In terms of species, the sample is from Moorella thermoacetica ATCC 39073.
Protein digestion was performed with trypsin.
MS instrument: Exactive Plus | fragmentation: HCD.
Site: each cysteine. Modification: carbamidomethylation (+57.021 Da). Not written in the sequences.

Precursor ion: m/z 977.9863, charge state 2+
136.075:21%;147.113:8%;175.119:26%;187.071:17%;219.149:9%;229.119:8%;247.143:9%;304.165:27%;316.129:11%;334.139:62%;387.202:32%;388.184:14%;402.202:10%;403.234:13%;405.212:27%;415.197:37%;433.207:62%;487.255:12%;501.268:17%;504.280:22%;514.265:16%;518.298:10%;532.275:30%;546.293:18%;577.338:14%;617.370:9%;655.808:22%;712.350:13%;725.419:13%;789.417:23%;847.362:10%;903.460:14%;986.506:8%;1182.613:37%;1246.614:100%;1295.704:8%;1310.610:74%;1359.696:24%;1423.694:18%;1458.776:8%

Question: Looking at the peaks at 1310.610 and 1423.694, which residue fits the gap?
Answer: The spacing comes out at 113.084. That corresponds to leucine or isoleucine (L/I), residue mass 113.084.

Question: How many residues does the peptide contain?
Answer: Peptide length = 17 residues.

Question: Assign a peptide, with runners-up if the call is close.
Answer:
* EGFVVLPYM[Oxidation]NPDLM[Oxidation]VAK	99%

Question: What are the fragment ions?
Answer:
* 136.08 = immonium Y
* 147.11 = y1+
* 187.07 = b2+
* 219.15 = int FV-CO
* 229.12 = int DL
* 247.14 = int FV
* 304.17 = int GFV
* 316.13 = b3-H2O+
* 334.14 = b3+
* 403.23 = int GFVV
* 405.21 = a4+
* 415.20 = b4-H2O+
* 433.21 = b4+
* 504.28 = a5+
* 514.27 = b5-H2O+
* 532.28 = b5+
* 577.34 = y5+
* 655.81 = y11++
* 712.35 = y12++
* 725.42 = y7-CH4SO+
* 789.42 = y7+
* 903.46 = y8+
* 1246.61 = y11-CH4SO+
* 1310.61 = y11+
* 1359.70 = y12-CH4SO+
* 1423.69 = y12+

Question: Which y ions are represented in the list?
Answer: y1, y5, y7, y8, y11 and y12.